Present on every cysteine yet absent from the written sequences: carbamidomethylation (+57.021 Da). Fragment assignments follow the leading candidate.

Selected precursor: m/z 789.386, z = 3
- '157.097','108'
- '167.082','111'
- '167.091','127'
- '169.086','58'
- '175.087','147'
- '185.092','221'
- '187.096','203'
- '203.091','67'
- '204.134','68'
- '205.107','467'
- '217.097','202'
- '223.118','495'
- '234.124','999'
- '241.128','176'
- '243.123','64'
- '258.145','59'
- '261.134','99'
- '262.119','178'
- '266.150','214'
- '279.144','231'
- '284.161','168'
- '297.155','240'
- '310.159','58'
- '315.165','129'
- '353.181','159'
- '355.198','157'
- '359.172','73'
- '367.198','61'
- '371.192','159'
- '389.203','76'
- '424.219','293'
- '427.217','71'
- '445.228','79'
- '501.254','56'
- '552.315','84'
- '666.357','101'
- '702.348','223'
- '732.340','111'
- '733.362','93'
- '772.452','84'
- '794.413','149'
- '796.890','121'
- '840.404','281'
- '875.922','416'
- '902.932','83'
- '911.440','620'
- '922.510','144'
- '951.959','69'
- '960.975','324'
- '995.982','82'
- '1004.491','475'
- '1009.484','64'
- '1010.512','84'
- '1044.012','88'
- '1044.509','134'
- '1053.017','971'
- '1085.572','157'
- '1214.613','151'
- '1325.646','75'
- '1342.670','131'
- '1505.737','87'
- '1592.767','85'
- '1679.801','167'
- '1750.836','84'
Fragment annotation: 204.134 [y2] | 367.198 [y3] | 424.219 [y4] | 552.315 [y5] | 666.357 [y6] | 794.413 [y7] | 922.510 [y8] | 1085.572 [y9] | 1214.613 [y10] | 1342.670 [y11] | 1505.737 [y12] | 1592.767 [y13] | 796.890 [y13^2] | 1679.801 [y14] | 840.404 [y14^2] | 1750.836 [y15] | 875.922 [y15^2] | 911.440 [y16^2] | 960.975 [y17^2] | 1004.491 [y18^2] | 1053.017 [y19^2] | 702.348 [y19^3] | 262.119 [b2] | 359.172 [b3] | 1325.646 [y11-NH3] | 902.932 [y16-NH3^2] | 995.982 [y18-NH3^2] | 1044.012 [y19-H2O^2] | 1044.509 [y19-NH3^2] | 234.124 [a2] | 157.097 [internal PS-CO] | 167.082 [internal PS-H2O] | 185.092 [internal PS] | 258.145 [internal SVA] | 266.150 [internal PSV-H2O] | 284.161 [internal PSV] | 355.198 [internal PSVA]
Top hit: NFPSVAASSYQEYKQNKGYGK
Chance of being right: 0.99
Other candidates: none found
Mods: none
Monoisotopic mass: 2365.1339 Da
Measured neutral mass: 2365.136 Da

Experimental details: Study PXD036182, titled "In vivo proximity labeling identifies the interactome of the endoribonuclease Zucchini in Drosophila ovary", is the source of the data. Sample source (organism): Drosophila melanogaster. Recorded for this sample: material: ovary; genotype: transgenic Zucchini-TurboID; treatment: bait: Zucchini-TurboID; extract: streptavidin-enriched biotinylated peptides. Enzyme used for proteolysis: trypsin. Spectra were acquired by HCD fragmentation; the instrument was Orbitrap Eclipse.